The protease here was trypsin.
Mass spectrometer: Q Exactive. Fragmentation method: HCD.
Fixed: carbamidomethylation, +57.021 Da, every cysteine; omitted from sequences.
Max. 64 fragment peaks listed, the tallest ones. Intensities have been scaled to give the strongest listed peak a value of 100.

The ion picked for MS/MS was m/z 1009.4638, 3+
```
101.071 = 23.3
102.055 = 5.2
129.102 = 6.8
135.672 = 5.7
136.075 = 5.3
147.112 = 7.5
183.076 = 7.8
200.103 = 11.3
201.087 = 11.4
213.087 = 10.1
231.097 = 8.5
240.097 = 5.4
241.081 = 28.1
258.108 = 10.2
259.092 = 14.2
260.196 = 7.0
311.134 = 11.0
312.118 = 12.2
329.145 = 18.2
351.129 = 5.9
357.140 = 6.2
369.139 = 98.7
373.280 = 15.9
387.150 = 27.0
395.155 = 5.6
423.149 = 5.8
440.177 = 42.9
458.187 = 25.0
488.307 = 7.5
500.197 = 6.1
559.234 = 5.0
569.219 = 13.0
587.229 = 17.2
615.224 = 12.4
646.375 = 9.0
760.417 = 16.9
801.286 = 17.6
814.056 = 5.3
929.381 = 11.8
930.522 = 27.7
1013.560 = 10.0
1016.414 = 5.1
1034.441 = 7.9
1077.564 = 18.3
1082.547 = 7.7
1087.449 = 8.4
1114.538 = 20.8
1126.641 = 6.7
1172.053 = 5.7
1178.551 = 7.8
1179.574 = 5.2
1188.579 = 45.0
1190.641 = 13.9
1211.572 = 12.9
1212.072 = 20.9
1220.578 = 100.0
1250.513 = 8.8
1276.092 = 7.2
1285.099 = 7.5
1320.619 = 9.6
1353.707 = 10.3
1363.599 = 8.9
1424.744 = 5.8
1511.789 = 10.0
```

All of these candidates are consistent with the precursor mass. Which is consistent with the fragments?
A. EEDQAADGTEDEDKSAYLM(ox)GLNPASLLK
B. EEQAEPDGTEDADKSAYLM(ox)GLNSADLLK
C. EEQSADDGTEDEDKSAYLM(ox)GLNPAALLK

B
b and y ions matched to peaks: 4 for A, 20 for B and 6 for C.

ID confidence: 0.99
Fragment matches: 147.11 y1, 260.20 y2, 373.28 y3, 488.31 y4, 646.38 y6, 760.42 y7, 930.52 y9, 1077.56 y10, 1190.64 y11, 1353.71 y12, 1424.74 y13, 1114.54 y21²⁺, 1172.05 y22²⁺, 1220.58 y23²⁺, 1285.10 y24²⁺, 1320.62 y25²⁺, 259.09 b2, 387.15 b3, 458.19 b4, 587.23 b5, 129.10 y1-H2O, 1013.56 y10-CH4SO, 1126.64 y11-CH4SO, 1082.55 y21-CH4SO²⁺, 1188.58 y23-CH4SO²⁺, 1211.57 y23-H2O²⁺, 1212.07 y23-NH3²⁺, 1276.09 y24-H2O²⁺, 241.08 b2-H2O, 369.14 b3-H2O, 440.18 b4-H2O, 569.22 b5-H2O, 102.06 a1, 231.10 a2, 559.23 a5, 183.08 internal AE-H2O, 200.10 internal QA, 201.09 internal AE, 213.09 internal PD, 240.10 internal EQ-H2O, 258.11 internal EQ, 311.13 internal EQA-H2O, 329.15 internal EQA, 500.20 internal PDGTE, 615.22 internal PDGTED, 101.07 imm(Q), 136.08 imm(Y)